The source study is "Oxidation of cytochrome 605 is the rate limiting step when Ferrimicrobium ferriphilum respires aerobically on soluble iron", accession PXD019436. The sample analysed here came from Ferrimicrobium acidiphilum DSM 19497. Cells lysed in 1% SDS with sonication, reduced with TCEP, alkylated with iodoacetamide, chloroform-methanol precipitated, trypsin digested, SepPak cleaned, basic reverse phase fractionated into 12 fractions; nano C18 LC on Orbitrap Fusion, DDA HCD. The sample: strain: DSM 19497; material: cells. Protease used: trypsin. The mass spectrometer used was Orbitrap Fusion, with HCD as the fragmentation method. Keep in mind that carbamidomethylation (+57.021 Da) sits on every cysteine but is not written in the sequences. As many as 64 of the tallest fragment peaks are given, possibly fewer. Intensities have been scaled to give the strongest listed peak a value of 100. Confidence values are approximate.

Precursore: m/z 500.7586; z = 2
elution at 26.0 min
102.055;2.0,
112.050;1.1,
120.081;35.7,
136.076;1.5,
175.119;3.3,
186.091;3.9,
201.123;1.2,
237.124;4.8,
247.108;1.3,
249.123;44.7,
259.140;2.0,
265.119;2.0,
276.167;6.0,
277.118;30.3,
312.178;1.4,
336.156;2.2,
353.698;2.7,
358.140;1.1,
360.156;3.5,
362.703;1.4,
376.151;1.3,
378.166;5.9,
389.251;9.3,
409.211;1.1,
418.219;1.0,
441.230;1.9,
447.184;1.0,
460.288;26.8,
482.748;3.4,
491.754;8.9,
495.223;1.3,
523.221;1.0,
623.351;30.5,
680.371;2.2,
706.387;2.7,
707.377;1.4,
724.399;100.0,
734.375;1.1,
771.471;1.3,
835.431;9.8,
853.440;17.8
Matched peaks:
  175.119 y1 +R
  276.167 y2 +T
  389.251 y3 +I
  460.288 y4 +A
  623.351 y5 +Y
  312.178 y5²⁺
  724.399 y6 +T
  362.703 y6²⁺
  853.440 y7 +E
  277.118 b2 +FE
  378.166 b3 +T
  259.140 y2-NH3
  706.387 y6-H2O
  707.377 y6-NH3
  353.698 y6-H2O²⁺
  835.431 y7-H2O
  418.219 y7-H2O²⁺
  360.156 b3-H2O
  523.221 b4-H2O
  249.123 a2
  491.754 parent-H2O²⁺
  237.124 internal-TY-CO
  247.108 internal-TY-H2O
  265.119 internal-TY
  336.156 internal-TYA
  102.055 E immonium
  120.081 F immonium
  136.076 Y immonium
Match: FETYAITR
ID confidence: very strong, 99%
Theoretical neutral mass: 999.5025 Da | Explained intensity: 94% | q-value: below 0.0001 | Order not shown by the fragments: none